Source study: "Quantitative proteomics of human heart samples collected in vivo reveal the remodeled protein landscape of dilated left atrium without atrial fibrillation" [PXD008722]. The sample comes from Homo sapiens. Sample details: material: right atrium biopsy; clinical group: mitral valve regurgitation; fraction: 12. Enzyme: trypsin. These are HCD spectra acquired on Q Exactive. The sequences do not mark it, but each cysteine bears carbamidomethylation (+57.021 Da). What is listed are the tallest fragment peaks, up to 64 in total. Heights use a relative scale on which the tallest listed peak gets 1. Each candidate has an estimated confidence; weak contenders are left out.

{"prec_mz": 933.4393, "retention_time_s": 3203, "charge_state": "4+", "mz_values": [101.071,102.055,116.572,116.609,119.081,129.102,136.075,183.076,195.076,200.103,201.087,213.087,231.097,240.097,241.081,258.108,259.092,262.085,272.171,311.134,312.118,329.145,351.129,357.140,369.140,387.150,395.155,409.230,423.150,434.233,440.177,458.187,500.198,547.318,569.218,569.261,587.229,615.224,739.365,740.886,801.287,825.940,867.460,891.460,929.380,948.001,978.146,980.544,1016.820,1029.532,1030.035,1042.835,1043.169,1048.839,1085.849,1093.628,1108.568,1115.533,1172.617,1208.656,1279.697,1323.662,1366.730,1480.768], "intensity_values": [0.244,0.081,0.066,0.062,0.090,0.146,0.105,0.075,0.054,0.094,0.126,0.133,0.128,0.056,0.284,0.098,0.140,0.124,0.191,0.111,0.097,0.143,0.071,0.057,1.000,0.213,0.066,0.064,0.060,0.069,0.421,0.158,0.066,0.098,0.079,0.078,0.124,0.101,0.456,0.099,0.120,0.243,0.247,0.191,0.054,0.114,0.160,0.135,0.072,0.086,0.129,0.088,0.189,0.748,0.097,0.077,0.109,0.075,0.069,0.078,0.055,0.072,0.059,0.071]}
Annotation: [(272.171, "y2"), (409.230, "y3"), (569.261, "y4"), (739.365, "y6"), (867.460, "y7"), (434.233, "y7++"), (980.544, "y8"), (1093.628, "y9"), (547.318, "y9++"), (1208.656, "y10"), (1279.697, "y11"), (1366.730, "y12"), (1480.768, "y13"), (740.886, "y13++"), (825.940, "y15++"), (891.460, "y16++"), (948.001, "y17++"), (1029.532, "y18++"), (1108.568, "y20++"), (1172.617, "y21++"), (978.146, "y27+++"), (1048.839, "y29+++"), (1115.533, "y31+++"), (259.092, "b2"), (387.150, "b3"), (458.187, "b4"), (587.229, "b5"), (241.081, "b2-H2O"), (369.140, "b3-H2O"), (440.177, "b4-H2O"), (569.218, "b5-H2O"), (102.055, "a1"), (231.097, "a2"), (183.076, "internal-AE-H2O"), (200.103, "internal-QA"), (201.087, "internal-AE"), (213.087, "internal-PD"), (240.097, "internal-EQ-H2O"), (258.108, "internal-EQ"), (311.134, "internal-EQA-H2O"), (329.145, "internal-EQA"), (500.198, "internal-PDGTE"), (615.224, "internal-PDGTED"), (101.071, "immonium Q"), (136.075, "immonium Y"), (1030.035, "y18++ iso1")]
Possible peptides:
  EEQAEPDGTEDADKSAYLMGLNSADLLKGLCHPR - confident, 99%
Theoretical neutral mass: 3729.7251 Da
Error: +0.8 ppm
Matched intensity: 83%
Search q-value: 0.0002
Taxon: Homo sapiens
Residues the ladder does not order: P6-D7, G8-D13, S15-A16, G20-L21, G29-L30, P33-R34